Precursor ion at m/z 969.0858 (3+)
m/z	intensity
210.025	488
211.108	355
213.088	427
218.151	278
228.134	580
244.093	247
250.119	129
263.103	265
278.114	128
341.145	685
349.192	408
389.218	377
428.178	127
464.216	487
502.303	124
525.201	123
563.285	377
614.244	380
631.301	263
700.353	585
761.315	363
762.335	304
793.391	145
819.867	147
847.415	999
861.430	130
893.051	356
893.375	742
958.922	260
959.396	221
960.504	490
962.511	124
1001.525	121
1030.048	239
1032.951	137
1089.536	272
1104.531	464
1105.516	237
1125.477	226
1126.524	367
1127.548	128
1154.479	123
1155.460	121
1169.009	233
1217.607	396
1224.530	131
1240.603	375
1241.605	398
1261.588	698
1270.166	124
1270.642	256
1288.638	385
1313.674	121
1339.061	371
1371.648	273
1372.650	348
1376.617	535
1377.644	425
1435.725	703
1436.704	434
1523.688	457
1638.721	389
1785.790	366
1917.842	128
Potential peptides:
#1 LNPDQSGEFMFDFDGDEIFHVDMAK via the M+1 peak (prob. 85%)
Modified residues: none | Matched intensity: 56% | Neutral mass: 2904.236 Da (M+1 peak) | Residues whose order the peaks leave open: L1-N2, P3-Q5, G7-F9, G15-D16, A24-K25
Ions assigned: 211.108 is b2-NH3+, 213.088 is int PD, 218.151 is y2+, 228.134 is b2+, 244.093 is int DQ, 263.103 is int FD, 341.145 is int PDQ, 349.192 is y3+, 428.178 is int PDQS, 464.216 is y4+, 525.201 is int FDFD, 563.285 is y5+, 614.244 is int PDQSGE, 631.301 is y11++, 700.353 is y6+, 762.335 is y13++, 819.867 is y14++, 847.415 is y7+, 893.051 is y23+++, 958.922 is y16++, 960.504 is y8+, 1089.536 is y9+, 1125.477 is y19++, 1169.009 is y20++, 1224.530 is y21-NH3++, 1261.588 is y11+, 1339.061 is y23++, 1376.617 is y12+, 1523.688 is y13+, 1638.721 is y14+, 1785.790 is y15+

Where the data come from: Sample origin: Homo sapiens. Conditions of this sample: material: lung tissue; clinical group: lung adenocarcinoma tumor; method: nanoLC-MS/MS, Q Exactive Plus, data-dependent, label-free. MS2 fragmentation method: HCD.